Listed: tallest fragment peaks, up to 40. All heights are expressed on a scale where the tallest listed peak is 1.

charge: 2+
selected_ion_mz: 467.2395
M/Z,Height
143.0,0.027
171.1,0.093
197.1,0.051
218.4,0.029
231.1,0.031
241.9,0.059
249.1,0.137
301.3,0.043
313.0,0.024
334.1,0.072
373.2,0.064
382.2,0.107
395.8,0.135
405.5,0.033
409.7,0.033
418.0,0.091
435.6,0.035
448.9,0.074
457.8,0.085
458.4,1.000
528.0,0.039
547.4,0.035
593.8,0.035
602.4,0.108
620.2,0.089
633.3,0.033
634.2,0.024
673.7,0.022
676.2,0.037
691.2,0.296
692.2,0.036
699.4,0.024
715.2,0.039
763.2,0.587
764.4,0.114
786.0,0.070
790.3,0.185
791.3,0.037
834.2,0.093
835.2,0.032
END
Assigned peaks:
143.0: a2
171.1: b2
382.2: y7++ or y4-H2O
418.0: y8++
458.4: prec-H2O++
547.4: y5
633.3: b6
676.2: y6
763.2: y7
764.4: y7 iso1
834.2: y8
835.2: y8 iso1
Putative peptide: VASEM[+15.9949]VGPK
ID confidence: 98%
Mods: oxidation on M5 | Precursor error: +0.8 ppm | Explained intensity: 54% | Backbone bonds with an ion: 5 of 8

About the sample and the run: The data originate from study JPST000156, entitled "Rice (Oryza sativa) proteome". Sample source (organism): Oryza sativa. Conditions of this sample: material: undifferentiated cultured cells; extract: tryptic digest; fraction: SCX fraction 2. Proteins were digested with trypsin. Instrument = LTQ Orbitrap. Fragment masses are of low resolution, good to about 0.5 m/z.